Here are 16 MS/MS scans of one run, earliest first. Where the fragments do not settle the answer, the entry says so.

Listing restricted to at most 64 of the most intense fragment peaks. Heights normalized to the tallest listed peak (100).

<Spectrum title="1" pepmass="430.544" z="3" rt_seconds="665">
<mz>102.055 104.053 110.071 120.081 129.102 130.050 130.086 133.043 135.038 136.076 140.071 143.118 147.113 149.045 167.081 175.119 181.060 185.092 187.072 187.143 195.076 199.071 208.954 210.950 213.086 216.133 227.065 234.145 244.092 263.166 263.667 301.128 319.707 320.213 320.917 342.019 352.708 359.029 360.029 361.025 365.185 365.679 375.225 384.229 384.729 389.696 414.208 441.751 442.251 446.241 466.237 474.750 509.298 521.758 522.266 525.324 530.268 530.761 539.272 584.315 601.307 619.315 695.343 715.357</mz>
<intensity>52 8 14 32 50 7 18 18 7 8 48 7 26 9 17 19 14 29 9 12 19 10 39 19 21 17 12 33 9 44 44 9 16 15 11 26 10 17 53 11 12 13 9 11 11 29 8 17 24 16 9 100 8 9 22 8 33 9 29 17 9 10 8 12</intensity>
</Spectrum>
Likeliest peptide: ET(-h2o)EGLRQEMSK
Match confidence: possible, 50%
Close rivals: E(-h2o)TEGLRQEMSK (unlikely, 30%); ETE(-h2o)GLRQEMSK (unlikely, 5%)
The doubt is over which residue is modified.
Annotated peaks (first sequence):
147.113  y1 +K
234.145  y2 +S
365.185  y3 +M
389.696  y6 2+ +RQE
446.241  y7 2+ +L
474.750  y8 2+ +G
539.272  y9 2+ +E
213.086  b2 +ET(-h2o)
129.102  y1-H2O
130.086  y1-NH3
216.133  y2-H2O
466.237  y8-NH3 2+
530.268  y9-H2O 2+
530.761  y9-NH3 2+
195.076  b2-H2O
102.055  a1
185.092  a2
414.208  int RQE
104.053  Imm-M

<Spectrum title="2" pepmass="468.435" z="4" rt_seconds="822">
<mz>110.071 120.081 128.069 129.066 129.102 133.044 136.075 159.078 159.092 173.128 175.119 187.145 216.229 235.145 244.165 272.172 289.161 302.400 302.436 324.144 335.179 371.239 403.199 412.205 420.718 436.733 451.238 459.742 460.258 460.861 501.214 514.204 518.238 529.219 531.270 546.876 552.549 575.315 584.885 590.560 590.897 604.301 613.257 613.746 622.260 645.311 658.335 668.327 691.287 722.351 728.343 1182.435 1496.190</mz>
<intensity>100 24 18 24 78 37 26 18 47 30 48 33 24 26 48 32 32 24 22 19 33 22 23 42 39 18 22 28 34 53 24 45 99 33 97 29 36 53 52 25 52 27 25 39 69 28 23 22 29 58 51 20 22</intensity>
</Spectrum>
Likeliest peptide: TNDC(cam)HWC(cam)NDHC(cam)VPR
Match confidence: confident, 99%
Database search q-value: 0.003
Residues the ladder does not order: C7-D9
Annotated peaks:
175.119  y1 +R
272.172  y2 +P
371.239  y3 +V
531.270  y4 +C(cam)
668.327  y5 +H
529.219  y8 2+ +C(cam)ND
622.260  y9 2+ +W
460.861  y10 3+ +H
514.204  y11 3+ +C(cam)
552.549  y12 3+ +D
590.560  y13 3+ +N
613.257  y9-H2O 2+
613.746  y9-NH3 2+
110.071  Imm-H
133.044  Imm-C(cam)
159.092  Imm-W
590.897  y13 3+ isotope

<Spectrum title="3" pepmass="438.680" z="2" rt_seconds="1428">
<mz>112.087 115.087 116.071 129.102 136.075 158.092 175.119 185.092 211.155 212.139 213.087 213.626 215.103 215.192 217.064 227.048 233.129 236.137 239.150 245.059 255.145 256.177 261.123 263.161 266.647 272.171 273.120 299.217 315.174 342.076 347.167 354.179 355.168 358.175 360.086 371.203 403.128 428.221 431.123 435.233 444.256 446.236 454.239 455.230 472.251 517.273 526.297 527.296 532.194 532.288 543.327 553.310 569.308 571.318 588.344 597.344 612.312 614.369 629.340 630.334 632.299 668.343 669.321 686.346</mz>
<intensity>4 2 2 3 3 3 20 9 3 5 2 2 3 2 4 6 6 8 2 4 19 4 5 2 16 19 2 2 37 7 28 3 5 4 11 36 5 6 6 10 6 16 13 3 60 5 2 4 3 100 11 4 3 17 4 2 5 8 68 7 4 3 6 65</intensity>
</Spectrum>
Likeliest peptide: C(pyrocam)TDAVGDR
Match confidence: likely, 75%
Annotated peaks:
175.119  y1 +R
347.167  y3 +GD
446.236  y4 +V
517.273  y5 +A
632.299  y6 +D
245.059  b2 +C(pyrocam)T
360.086  b3 +D
431.123  b4 +A
158.092  y1-NH3
273.120  y2-NH3
428.221  y4-H2O
358.175  y7-H2O 2+
227.048  b2-H2O
342.076  b3-H2O
217.064  a2
403.128  a4
112.087  Imm-R-NH3

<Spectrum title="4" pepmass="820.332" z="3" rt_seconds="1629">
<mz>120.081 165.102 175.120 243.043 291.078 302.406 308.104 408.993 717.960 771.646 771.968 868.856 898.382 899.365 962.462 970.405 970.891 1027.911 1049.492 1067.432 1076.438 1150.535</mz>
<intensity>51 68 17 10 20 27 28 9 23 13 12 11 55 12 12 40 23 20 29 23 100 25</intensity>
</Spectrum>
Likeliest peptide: FC(cam)PDGSPSEC(cam)H(cam)EHADC(cam)VLER
Match confidence: unlikely, 15%
Close rivals: FC(cam)PDGSPSEC(cam)HEH(cam)ADC(cam)VLER (unlikely, 15%)
The doubt is over which residue is modified.
Annotated peaks (first sequence):
175.120  y1 +R
898.382  y14 2+
970.405  y16 2+ +GS
1027.911  y17 2+ +D
1076.438  y18 2+ +P
717.960  y18 3+
308.104  b2 +FC(cam)
1067.432  y18-H2O 2+
120.081  Imm-F

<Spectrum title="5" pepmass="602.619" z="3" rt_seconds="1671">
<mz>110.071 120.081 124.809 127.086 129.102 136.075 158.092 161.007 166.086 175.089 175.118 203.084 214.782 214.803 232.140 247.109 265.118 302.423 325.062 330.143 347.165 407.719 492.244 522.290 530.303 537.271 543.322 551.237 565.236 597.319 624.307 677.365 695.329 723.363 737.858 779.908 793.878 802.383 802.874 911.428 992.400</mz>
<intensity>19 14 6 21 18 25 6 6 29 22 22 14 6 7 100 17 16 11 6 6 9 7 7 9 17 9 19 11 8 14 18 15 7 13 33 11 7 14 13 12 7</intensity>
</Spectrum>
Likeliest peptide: AMEPDREYHFGQAVR
Match confidence: probable, 90%
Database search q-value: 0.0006
Residues the ladder does not order: A1-M2, P4-Y8, G11-V14
Annotated peaks:
175.118  y1 +R
530.303  y5
677.365  y6 +F
407.719  y7 2+ +H
737.858  y12 2+
492.244  y12 3+
802.383  y13 2+ +E
203.084  b2 +AM
992.400  b8
565.236  b9 2+ +H
158.092  y1-NH3
793.878  y13-NH3 2+
175.089  a2
110.071  Imm-H
120.081  Imm-F
136.075  Imm-Y

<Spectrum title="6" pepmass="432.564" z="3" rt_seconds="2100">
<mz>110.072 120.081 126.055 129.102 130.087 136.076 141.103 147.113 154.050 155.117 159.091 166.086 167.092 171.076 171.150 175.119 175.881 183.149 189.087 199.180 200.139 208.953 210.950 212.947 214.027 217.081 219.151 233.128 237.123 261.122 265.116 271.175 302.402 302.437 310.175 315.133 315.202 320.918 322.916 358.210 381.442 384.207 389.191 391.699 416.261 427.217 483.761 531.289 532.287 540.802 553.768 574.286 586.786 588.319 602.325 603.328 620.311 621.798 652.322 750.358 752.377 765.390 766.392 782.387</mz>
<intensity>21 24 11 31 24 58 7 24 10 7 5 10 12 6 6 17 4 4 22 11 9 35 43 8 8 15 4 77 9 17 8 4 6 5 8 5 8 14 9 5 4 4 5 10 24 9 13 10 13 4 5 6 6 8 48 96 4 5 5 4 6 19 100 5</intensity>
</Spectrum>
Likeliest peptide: SEILAH(cam)WSPAK
Match confidence: likely, 75%
Annotated peaks:
147.113  y1 +K
315.202  y3 +PA
782.387  y6 +H(cam)WS
391.699  y6 2+
427.217  y7 2+ +A
483.761  y8 2+ +L
217.081  b2 +SE
129.102  y1-H2O
130.087  y1-NH3
200.139  y2-H2O
189.087  a2
110.072  Imm-H
159.091  Imm-W

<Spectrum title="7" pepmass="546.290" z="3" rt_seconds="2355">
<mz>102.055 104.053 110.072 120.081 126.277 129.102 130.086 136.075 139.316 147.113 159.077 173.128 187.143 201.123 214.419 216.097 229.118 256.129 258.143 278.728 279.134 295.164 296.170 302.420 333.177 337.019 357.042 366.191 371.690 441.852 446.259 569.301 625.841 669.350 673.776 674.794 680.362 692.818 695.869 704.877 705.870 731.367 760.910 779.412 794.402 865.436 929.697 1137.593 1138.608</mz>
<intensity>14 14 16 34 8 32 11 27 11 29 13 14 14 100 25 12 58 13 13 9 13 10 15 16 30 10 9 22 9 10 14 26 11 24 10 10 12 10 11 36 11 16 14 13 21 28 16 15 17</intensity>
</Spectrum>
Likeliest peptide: VEASISK(cam)ANSFLGEK
Match confidence: likely, 75%
Annotated peaks:
147.113  y1 +K
333.177  y3 +GE
446.259  y4 +L
680.362  y6 +SF
794.402  y7 +N
865.436  y8 +A
1137.593  y10 +SK(cam)
569.301  y10 2+
625.841  y11 2+ +I
669.350  y12 2+ +S
704.877  y13 2+ +A
229.118  b2 +VE
129.102  y1-H2O
130.086  y1-NH3
258.143  y2-H2O
695.869  y13-H2O 2+
201.123  a2
159.077  int AS
102.055  Imm-E
120.081  Imm-F

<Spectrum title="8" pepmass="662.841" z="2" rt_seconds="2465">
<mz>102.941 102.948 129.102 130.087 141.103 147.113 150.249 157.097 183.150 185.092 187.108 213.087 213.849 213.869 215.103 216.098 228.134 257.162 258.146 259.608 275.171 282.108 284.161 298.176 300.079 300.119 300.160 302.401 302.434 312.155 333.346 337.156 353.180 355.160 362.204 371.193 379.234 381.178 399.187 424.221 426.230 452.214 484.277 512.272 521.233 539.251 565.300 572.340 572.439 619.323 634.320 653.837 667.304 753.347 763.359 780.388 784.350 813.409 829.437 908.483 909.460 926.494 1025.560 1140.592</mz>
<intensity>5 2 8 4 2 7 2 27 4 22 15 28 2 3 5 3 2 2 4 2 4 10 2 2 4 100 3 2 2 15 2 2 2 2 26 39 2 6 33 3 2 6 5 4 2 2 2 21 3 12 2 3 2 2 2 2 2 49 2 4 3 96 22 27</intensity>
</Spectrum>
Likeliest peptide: SPDVIN(-nh3)GSPISQK
Match confidence: likely, 70%
Annotated peaks:
147.113  y1 +K
275.171  y2 +Q
362.204  y3 +S
572.340  y5 +PI
813.409  y8 +N(-nh3)GS
926.494  y9 +I
1025.560  y10 +V
1140.592  y11 +D
619.323  y12 2+ +P
185.092  b2 +SP
300.119  b3 +D
399.187  b4 +V
512.272  b5 +I
753.347  b8 +N(-nh3)GS
129.102  y1-H2O
130.087  y1-NH3
257.162  y2-H2O
258.146  y2-NH3
908.483  y9-H2O
909.460  y9-NH3
282.108  b3-H2O
381.178  b4-H2O
157.097  a2
371.193  a4
484.277  a5
653.837  prec-H2O 2+
187.108  int DV-CO
213.087  int PD
215.103  int DV
216.098  int SQ
298.176  int SPI
312.155  int PDV
355.160  int IN(-nh3)GS

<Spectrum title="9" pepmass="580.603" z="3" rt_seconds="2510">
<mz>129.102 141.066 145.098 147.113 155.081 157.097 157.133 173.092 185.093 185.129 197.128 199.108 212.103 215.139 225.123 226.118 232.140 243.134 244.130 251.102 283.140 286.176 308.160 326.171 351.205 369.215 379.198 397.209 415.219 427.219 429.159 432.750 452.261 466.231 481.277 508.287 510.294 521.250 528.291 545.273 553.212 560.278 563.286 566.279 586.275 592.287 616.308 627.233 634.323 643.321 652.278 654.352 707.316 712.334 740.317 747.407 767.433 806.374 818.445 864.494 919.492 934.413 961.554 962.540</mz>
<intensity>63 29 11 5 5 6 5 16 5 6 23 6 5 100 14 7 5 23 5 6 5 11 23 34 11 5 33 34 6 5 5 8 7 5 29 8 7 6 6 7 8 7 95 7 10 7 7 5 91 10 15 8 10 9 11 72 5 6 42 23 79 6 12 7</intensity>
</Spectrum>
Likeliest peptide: DWH(cam)GVPGQVDAAM(ox)AGR
Match confidence: unlikely, 30%
Annotated peaks:
232.140  y2 +GR
521.250  y5 +AM(ox)A
592.287  y6 +A
707.316  y7 +D
553.212  b4
652.278  b5 +V
934.413  b8 +PGQ
528.291  y6-CH4SO

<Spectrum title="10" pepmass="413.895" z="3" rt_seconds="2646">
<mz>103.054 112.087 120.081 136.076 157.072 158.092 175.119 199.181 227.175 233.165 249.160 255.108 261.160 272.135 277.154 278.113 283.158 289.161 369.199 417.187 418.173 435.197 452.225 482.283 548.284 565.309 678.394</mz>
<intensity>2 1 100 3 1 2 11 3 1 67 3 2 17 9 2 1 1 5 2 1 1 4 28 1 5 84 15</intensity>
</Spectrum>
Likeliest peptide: YLIGEVIYGGR
Match confidence: probable, 85%
Residues the ladder does not order: Y1-L2, I3-V6
Annotated peaks:
175.119  y1 +R
289.161  y3 +GG
452.225  y4 +Y
565.309  y5 +I
283.158  y5 2+
277.154  b2 +YL
158.092  y1-NH3
272.135  y3-NH3
435.197  y4-NH3
548.284  y5-NH3
249.160  a2
199.181  int LI-CO
227.175  int LI
278.113  int YGG
112.087  Imm-R-NH3
136.076  Imm-Y

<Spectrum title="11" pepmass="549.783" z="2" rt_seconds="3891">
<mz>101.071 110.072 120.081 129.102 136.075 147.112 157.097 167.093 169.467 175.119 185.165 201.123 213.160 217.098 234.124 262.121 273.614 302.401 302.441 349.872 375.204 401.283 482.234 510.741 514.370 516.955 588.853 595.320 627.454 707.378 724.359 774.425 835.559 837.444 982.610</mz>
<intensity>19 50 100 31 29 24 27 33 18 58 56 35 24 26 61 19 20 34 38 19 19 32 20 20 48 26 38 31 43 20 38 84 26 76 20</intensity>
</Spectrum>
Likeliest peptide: NFLEIGYSR
Match confidence: confident, 99%
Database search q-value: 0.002
Residues the ladder does not order: N1-F2, G6-S8
Annotated peaks:
175.119  y1 +R
482.234  y4 +GYS
595.320  y5 +I
724.359  y6 +E
837.444  y7 +L
262.121  b2 +NF
375.204  b3 +L
234.124  a2
120.081  Imm-F
136.075  Imm-Y

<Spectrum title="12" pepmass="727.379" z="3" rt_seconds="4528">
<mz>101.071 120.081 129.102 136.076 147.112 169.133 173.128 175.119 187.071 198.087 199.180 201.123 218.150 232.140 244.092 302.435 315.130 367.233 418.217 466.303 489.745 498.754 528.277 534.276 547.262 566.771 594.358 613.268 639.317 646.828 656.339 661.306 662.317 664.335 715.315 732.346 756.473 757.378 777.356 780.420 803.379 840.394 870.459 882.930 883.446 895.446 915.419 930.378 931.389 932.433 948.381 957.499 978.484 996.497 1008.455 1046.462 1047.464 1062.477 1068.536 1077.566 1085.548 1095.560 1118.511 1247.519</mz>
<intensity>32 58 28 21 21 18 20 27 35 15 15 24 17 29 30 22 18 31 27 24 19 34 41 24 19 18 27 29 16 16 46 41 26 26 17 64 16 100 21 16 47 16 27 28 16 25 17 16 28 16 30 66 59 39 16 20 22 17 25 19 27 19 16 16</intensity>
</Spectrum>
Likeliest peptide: VPVAVQGEDTVQSLTQGD(-h2o)GVAK
Match confidence: probable, 85%
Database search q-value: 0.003
Residues the ladder does not order: V1-A4, G7-E8, G17-V20
Annotated peaks:
147.112  y1 +K
218.150  y2 +A
528.277  y6
656.339  y7 +Q
757.378  y8 +T
870.459  y9 +L
957.499  y10 +S
1085.548  y11 +Q
367.233  b4
466.303  b5 +V
594.358  b6 +Q
780.420  b8 +GE
895.446  b9 +D
996.497  b10 +T
1095.560  b11 +V
129.102  y1-H2O
201.123  y2-NH3
639.317  y7-NH3
1068.536  y11-NH3
534.276  y11-H2O 2+
978.484  b10-H2O
1077.566  b11-H2O
169.133  a2
187.071  int GE
315.130  int QGE
101.071  Imm-Q

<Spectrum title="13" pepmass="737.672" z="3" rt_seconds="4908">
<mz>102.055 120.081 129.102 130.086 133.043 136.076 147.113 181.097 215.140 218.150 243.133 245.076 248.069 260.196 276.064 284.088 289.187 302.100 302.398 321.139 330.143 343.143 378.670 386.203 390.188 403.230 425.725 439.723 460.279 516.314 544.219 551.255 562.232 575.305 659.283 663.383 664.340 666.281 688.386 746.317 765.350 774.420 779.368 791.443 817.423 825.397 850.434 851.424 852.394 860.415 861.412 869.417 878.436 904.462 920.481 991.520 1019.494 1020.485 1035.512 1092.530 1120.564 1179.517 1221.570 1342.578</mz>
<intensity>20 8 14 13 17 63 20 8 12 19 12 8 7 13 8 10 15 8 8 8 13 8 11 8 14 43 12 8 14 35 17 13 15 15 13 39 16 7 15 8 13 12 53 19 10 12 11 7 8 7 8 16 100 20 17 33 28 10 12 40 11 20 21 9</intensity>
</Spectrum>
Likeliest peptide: C(cam)SINSPPLYC(cam)DSEIDAELK
Match confidence: confident, 99%
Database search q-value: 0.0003
Residues the ladder does not order: C1-S2, I3-S5, P7-L8, A16-E17
Annotated peaks:
147.113  y1 +K
260.196  y2 +L
460.279  y4 +AE
575.305  y5 +D
688.386  y6 +I
817.423  y7 +E
904.462  y8 +S
1019.494  y9 +D
1179.517  y10 +C(cam)
1342.578  y11 +Y
825.397  y14 2+ +PPL
248.069  b2 +C(cam)S
562.232  b5 +INS
659.283  b6 +P
869.417  b8 +PL
129.102  y1-H2O
130.086  y1-NH3
343.143  b3-H2O
544.219  b5-H2O
852.394  b8-NH3
133.043  a1
746.317  int PPLYC(cam)D
102.055  Imm-E
136.076  Imm-Y

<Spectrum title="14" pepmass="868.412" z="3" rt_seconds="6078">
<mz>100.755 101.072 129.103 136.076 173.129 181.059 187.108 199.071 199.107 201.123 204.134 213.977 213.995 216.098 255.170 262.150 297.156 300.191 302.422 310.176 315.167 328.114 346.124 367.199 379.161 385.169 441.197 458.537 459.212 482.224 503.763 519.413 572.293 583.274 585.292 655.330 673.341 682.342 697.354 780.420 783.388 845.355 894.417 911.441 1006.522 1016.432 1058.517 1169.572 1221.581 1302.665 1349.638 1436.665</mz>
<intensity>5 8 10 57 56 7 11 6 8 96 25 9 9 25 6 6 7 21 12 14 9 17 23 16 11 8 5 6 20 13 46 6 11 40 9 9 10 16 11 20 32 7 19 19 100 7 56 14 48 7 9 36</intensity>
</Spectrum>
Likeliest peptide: N(deam)TEILTGSWSDQTYPEGTQAIYK
Match confidence: likely, 80%
Annotated peaks:
310.176  y2 +YK
780.420  y7
1006.522  y9 +PE
503.763  y9 2+
1169.572  y10 +Y
585.292  y10 2+
346.124  b3 +N(deam)TE
459.212  b4 +I
572.293  b5 +L
673.341  b6 +T
129.103  y1-H2O
199.071  b2-H2O
328.114  b3-H2O
441.197  b4-H2O
655.330  b6-H2O
385.169  int PEGT
101.072  Imm-Q
136.076  Imm-Y

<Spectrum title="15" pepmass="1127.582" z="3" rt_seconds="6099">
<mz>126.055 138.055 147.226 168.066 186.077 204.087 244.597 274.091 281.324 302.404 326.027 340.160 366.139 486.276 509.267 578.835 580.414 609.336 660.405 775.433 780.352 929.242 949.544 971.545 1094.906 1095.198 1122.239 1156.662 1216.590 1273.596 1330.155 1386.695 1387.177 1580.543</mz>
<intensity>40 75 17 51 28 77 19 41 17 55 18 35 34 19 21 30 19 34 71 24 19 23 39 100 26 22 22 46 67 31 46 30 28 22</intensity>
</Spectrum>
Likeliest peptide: VPNQGIIINPMLSDETNIC(cam)N(deam)GKPVDGLTTLR
Match confidence: probable, 85%
Residues the ladder does not order: V1-I6, P10-N20, G21-K22, P23-V24, G26-R31
Annotated peaks:
660.405  y6
775.433  y7 +D
971.545  y9 +PV
486.276  y9 2+
1156.662  y11 +GK
578.835  y11 2+
1216.590  y22 2+
1273.596  y23 2+ +N
1330.155  y24 2+ +I
1386.695  y25 2+ +I
609.336  b6
949.544  b9 +IIN
340.160  int PNQ

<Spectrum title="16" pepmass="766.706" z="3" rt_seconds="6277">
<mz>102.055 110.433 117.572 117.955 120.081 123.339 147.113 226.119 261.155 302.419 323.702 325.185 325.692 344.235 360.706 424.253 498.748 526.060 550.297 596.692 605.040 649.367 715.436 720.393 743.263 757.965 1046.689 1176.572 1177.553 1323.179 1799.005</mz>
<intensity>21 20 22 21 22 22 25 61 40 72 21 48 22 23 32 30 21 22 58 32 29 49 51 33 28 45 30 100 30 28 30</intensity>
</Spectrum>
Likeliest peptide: (+26)-AQPVQVAEGSEPDGFWEALGGK
Match confidence: unlikely, 35%
Annotated peaks:
147.113  y1 +K
261.155  y3 +GG
1176.572  y11
226.119  b2 +(+26)-AQ
550.297  b5 +PVQ
649.367  b6 +V
720.393  b7 +A
325.185  int QPV
424.253  int PVQV
102.055  Imm-E
120.081  Imm-F

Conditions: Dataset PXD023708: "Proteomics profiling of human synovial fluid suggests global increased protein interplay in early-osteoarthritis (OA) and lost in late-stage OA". Sample source (organism): Homo sapiens. Sample details: material: synovial fluid; clinical group: knee osteoarthritis. Digested with trypsin. Instrument: Q Exactive HF-X (fragmentation by HCD).